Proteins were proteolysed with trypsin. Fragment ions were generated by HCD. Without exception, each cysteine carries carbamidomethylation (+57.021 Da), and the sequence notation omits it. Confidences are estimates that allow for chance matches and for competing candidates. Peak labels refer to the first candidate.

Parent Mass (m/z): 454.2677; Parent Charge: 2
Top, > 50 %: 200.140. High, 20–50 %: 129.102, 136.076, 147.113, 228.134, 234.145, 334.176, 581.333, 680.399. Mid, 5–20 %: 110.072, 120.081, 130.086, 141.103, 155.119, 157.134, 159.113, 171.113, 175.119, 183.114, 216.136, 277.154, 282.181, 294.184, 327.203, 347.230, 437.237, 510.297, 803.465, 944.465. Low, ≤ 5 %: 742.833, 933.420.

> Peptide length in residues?
8 residues long.

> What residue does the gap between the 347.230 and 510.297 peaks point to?
The observed gap, 163.067, agrees with the residue mass of tyrosine (Y), 163.063.

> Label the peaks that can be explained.
147.113 y1+, 234.145 y2+, 347.230 y3+, 510.297 y4+, 581.333 y5+, 680.399 y6+, 228.134 b2+, 327.203 b3+, 129.102 y1-H2O+, 130.086 y1-NH3+, 216.136 y2-H2O+, 200.140 a2+, 171.113 VA internal, 277.154 YI internal, 334.176 VAY internal, 136.076 Imm-Y

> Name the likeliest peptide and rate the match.
1. NLVAYISK, very high, 99%

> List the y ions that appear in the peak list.
y1, y2, y3, y4, y5 and y6.

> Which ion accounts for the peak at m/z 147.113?
Identity of m/z 147.113: y1+ - the last residue (K), charge 1+.

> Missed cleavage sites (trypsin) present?
It has none.